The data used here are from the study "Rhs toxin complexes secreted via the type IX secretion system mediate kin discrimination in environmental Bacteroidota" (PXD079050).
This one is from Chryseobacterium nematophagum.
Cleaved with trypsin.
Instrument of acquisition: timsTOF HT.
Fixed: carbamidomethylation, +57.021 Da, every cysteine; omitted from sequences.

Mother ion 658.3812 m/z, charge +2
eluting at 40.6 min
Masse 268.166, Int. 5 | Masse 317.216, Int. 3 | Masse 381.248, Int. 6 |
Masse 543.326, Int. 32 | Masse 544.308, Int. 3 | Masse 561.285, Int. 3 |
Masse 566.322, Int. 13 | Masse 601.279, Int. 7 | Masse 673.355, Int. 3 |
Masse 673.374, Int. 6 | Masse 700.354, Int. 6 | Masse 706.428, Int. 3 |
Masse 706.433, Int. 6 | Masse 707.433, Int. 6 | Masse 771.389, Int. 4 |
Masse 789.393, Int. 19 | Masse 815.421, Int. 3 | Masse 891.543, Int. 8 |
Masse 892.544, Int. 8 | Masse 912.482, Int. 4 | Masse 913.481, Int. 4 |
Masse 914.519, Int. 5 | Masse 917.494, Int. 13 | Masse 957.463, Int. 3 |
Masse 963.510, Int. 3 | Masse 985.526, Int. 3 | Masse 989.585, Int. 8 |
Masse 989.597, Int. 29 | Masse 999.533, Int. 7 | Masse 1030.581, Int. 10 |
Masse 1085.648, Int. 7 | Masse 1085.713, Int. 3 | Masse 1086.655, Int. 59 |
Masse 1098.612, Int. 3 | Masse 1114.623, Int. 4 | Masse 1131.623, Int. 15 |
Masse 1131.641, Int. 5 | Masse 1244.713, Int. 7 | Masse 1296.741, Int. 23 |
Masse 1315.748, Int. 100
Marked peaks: 317.216 [y3 +VAK], 561.285 [y5 +Q(deam)D], 789.393 [y7 +DL], 917.494 [y8 +K], 1030.581 [y9 +I], 1131.623 [y10 +T], 566.322 [y10^2+], 1244.713 [y11 +L], 999.533 [b9], 1098.612 [b10 +V], 771.389 [y7-H2O], 268.166 [b3-H2O], 381.248 [b4-H2O], 1315.748 [precursor]
Candidates: {"ALTIKDLQ(deam)DVAK": "98%"}
Molecular formula: C58H102N14O20; Explained intensity: 45%; Bond coverage: 8 of 11; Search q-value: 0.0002; Taxon: Chryseobacterium nematophagum